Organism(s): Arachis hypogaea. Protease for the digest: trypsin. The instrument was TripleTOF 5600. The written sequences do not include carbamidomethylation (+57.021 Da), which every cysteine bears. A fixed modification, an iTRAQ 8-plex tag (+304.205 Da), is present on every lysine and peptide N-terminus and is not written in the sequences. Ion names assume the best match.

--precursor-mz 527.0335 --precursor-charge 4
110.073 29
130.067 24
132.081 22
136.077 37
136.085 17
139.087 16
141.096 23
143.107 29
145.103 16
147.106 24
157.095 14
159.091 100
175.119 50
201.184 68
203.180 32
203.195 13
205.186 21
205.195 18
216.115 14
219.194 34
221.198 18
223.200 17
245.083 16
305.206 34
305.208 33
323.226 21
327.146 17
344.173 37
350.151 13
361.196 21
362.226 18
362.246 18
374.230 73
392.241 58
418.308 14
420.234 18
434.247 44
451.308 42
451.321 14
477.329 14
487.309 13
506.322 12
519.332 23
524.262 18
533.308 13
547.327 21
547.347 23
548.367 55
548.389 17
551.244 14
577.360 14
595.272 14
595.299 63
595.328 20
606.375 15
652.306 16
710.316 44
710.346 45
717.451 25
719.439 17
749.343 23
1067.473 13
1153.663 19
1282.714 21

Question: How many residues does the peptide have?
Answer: The peptide is 12 residues long.

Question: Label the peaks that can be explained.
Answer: 175.119: y1+ +R; 361.196: y2+ +W; 524.262: y3+ +Y; 595.299: y4+ +A; 710.316: y5+ +D; 1067.473: y8+ +DEI; 392.241: b1+ +S; 606.375: b3+ +LT; 577.360: b5++ +KD; 344.173: y2-NH3+; 487.309: b2-H2O+; 477.329: a2+; 136.077: Y immonium; 159.091: W immonium

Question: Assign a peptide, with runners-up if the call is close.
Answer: SLTKDEIDAYWR
Estimated confidence: 99%

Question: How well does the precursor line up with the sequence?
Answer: From the calculated m/z, 527.0426, an error of -17.3 ppm follows.

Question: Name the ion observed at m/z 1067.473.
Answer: m/z: 1067.473 | Ion: y8+ | Description: the last 8 residues (DEIDAYWR), charge 1+

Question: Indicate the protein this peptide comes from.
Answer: Uncharacterized protein (Ahy_B06g086129, A0A444YWT5), residues 20 to 31.